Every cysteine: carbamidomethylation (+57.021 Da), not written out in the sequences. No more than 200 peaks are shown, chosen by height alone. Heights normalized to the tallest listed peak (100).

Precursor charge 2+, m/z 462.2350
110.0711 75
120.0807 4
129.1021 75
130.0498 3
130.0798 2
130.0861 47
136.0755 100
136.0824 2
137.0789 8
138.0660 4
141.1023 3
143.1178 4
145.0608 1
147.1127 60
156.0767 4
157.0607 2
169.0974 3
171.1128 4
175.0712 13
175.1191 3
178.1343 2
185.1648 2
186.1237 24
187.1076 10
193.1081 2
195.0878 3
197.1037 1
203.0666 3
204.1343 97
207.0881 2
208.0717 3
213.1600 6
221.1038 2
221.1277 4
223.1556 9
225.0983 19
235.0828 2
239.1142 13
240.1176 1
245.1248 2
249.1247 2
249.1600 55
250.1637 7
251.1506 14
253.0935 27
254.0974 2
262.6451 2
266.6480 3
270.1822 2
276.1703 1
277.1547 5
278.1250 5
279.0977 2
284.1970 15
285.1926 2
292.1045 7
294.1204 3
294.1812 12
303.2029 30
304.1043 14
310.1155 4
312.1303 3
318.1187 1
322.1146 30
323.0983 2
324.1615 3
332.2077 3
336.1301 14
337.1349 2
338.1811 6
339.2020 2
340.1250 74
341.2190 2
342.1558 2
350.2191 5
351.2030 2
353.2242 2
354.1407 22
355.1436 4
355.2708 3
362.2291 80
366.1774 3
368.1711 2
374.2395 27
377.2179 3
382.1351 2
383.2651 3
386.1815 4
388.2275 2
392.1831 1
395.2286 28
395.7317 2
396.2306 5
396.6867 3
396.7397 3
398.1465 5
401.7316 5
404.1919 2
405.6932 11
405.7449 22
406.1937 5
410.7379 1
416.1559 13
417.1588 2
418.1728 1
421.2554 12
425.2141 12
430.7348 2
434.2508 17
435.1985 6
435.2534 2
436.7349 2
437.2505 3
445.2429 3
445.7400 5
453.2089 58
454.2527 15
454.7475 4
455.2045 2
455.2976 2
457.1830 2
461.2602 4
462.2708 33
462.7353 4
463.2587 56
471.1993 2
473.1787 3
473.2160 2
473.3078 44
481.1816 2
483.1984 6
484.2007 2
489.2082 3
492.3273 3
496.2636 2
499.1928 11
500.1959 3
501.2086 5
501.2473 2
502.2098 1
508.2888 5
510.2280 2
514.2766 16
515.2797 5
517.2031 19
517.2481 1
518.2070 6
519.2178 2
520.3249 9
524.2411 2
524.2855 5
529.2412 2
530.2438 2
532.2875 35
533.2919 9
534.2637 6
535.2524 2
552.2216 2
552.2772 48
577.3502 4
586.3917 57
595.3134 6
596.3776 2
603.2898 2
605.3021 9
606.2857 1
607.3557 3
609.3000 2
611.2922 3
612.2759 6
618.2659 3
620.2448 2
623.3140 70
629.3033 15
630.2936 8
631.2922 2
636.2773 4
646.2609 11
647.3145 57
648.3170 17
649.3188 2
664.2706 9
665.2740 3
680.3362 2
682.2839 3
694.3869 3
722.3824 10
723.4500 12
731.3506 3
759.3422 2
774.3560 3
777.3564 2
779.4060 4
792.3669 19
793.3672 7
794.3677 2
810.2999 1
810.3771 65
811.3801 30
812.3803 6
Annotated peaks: 136.0755 (imm Y) | 110.0711 (imm H) | 129.1021 (y1-H2O) | 810.3771 (y6) | 147.1127 (y1) | 647.3145 (y5) | 249.1600 (a2) | 130.0861 (y1-NH3) | 532.2875 (y4) | 811.3801 (y6 M+1) | 395.2286 (y3) | 354.1407 (DHT internal) | 517.2031 (YDHT internal) | 792.3669 (y6-H2O) | 648.3170 (y5 M+1) | 514.2766 (y4-H2O) | 629.3033 (y5-H2O) | 336.1301 (DHT-H2O internal) | 416.1559 (YDH internal) | 294.1812 (y2) | 405.6932 (y6++) | 533.2919 (y4 M+1) | 630.2936 (b5) | 137.0789 (imm Y M+1) | 793.3672 (y6-H2O M+1) | 250.1637 (a2 M+1) | 812.3803 (y6 M+2) | 612.2759 (b5-H2O) | 518.2070 (YDHT internal M+1) | 515.2797 (y4-H2O M+1) | 277.1547 (b2) | 501.2086 (DHTF internal) | 406.1937 (y6++ M+1) | 396.2306 (y3 M+1) | 120.0807 (imm F) | 386.1815 (HTF internal) | 355.1436 (DHT internal M+1) | 377.2179 (y3-H2O) | 324.1615 (y5++) | 266.6480 (y4++) | 396.6867 (y6-H2O++) | 417.1588 (YDH internal M+1) | 631.2922 (b5 M+1) | 529.2412 (b4) | 777.3564 (b6) | 501.2473 (a4) | 759.3422 (b6-H2O) | 794.3677 (y6-H2O M+2) | 337.1349 (DHT-H2O internal M+1) | 530.2438 (b4 M+1) | 649.3188 (y5 M+2) | 368.1711 (HTF-H2O internal) | 276.1703 (y2-H2O) | 392.1831 (b3) | 502.2098 (DHTF internal M+1)
Rank 1: LYDHTFK
Chance of being right: 99%
Mods: none; Chemical formula: C44H62N10O12; Monoisotopic mass: 922.4549 Da; Cleavages seen: 6 of 6; Taxon: Dehalobacter restrictus; Neutral mass: 922.455 Da; Order not fixed by the main ion series: none

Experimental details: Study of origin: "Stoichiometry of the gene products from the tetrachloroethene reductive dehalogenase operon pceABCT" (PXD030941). Sample origin: Dehalobacter restrictus. Digestion protease: trypsin. Instrument used: Orbitrap Exploris 480. Fragmentation used: HCD.